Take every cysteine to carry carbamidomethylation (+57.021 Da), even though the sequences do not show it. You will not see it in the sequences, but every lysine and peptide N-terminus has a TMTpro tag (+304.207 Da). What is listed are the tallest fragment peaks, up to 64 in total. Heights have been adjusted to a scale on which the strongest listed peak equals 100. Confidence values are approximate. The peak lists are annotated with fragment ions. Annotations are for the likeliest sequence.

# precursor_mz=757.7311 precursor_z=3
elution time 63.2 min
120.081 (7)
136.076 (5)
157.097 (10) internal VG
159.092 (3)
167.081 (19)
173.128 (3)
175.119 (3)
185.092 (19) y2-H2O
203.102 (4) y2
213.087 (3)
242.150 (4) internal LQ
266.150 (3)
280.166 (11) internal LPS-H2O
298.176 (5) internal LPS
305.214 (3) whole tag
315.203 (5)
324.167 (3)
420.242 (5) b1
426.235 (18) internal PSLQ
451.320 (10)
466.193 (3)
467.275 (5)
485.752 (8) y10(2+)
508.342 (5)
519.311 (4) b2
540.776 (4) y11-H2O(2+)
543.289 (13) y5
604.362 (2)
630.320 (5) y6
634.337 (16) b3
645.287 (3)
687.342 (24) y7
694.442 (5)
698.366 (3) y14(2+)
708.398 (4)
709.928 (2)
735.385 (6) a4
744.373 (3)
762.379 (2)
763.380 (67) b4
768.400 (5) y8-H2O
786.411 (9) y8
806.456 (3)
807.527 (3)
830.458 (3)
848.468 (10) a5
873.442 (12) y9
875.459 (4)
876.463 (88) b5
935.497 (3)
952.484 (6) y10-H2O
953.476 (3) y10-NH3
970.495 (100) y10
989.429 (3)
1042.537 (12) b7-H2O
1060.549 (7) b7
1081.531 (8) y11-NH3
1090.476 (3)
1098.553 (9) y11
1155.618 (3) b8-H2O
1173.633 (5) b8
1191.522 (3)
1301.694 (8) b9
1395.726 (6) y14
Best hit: DVDELPSLQPSVGSPSRPS - 0.99
Modified residues: only the fixed ones
Chemical formula: C91[13C]7H160N24[15N]2O35
Calculated mass: 2270.1715 Da
Mass error: -0.0 ppm
Bond coverage: 14 of 18
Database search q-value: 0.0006
Source protein: Striatin (Strn, O55106)

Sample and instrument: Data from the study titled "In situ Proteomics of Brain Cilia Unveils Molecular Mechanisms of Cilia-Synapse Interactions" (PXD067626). The origin of the sample is Mus musculus. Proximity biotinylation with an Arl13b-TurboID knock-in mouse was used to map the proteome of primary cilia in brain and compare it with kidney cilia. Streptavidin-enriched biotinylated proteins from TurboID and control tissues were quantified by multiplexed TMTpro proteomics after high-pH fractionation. Conditions of this sample: extract: streptavidin-enriched biotinylated proteins; fraction: fraction 4. Proteolysis: trypsin. Fragmentation by HCD.